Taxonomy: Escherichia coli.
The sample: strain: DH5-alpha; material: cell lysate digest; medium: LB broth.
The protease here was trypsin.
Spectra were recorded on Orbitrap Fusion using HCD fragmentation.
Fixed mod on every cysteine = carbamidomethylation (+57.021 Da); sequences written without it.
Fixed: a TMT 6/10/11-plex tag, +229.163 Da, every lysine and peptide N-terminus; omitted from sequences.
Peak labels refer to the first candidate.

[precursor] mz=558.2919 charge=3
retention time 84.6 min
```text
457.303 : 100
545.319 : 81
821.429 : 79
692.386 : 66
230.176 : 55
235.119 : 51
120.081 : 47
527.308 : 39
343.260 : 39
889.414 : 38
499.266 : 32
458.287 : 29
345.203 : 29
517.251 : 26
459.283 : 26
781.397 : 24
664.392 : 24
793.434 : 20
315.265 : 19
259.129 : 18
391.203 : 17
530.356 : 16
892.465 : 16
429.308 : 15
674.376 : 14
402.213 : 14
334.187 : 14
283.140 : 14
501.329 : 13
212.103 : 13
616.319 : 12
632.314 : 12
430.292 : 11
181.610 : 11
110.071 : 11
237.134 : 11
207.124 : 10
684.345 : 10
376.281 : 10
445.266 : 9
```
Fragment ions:
mz,ion
402.213,y_3
499.266,y_4
684.345,y_6
781.397,y_7
391.203,y_7²⁺
345.203,b_1
458.287,b_2
545.319,b_3
692.386,b_4
821.429,b_5
892.465,b_6
527.308,b_3-H2O
674.376,b_4-H2O
430.292,a_2
664.392,a_4
793.434,a_5
207.124,PH-CO internal
212.103,PN internal
235.119,PH internal
237.134,HV internal
283.140,APN internal
334.187,PHV internal
517.251,PNAPH internal
616.319,PNAPHV internal
110.071,imm. H
120.081,imm. F
Call: DISFEAPNAPHVF (confident, 99%)
PTMs: only the fixed ones
Precursor mass error: +4.7 ppm
Explained intensity: 65%
Bonds covered: 9 of 12
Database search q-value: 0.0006
Protein: Protein-export protein SecB (secB, P0AG88)
Location: 20-32
Observed mass: 1671.854 Da
Cleavage: one end was not made by the enzyme